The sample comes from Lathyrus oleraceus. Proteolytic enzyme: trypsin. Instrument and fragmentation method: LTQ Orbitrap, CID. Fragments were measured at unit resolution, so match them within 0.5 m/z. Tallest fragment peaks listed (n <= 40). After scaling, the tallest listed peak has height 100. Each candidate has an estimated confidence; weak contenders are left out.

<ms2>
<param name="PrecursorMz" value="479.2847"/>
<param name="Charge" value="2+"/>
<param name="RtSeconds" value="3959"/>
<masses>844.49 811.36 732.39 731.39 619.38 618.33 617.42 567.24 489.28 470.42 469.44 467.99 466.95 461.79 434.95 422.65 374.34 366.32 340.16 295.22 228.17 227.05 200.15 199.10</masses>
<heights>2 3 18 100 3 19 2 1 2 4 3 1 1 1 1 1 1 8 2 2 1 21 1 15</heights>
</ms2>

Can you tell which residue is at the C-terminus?
Lysine, K.

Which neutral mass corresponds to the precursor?
Mass (neutral) 956.555 Da, computed as (m/z − 1.00728) × 2.

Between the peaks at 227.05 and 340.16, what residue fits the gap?
A gap of 113.11 fits leucine or isoleucine (L/I), residue mass 113.08.

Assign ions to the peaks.
- 489.28: y4
- 618.33: y5 +E
- 731.39: y6 +I
- 366.32: y6++
- 227.05: b2 +LL
- 340.16: b3 +I
- 469.44: b4 +E
- 811.36: b7 +DQV
- 199.10: a2
- 470.42: precursor-H2O++
- 619.38: y5 M+1
- 732.39: y6 M+1

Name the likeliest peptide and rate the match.
#1 LLIEDQVK [99%]

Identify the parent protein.
Isoflavone reductase (IFR, P52576, Pisum sativum), residues 98 to 105 (other genes whose proteins hold it: 1).

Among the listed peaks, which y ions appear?
y4, y5 and y6.

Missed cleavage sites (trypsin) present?
Count: 0.

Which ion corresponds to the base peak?
Assignment for m/z 731.39: y6, i.e. the last 6 residues (IEDQVK), charge 1+.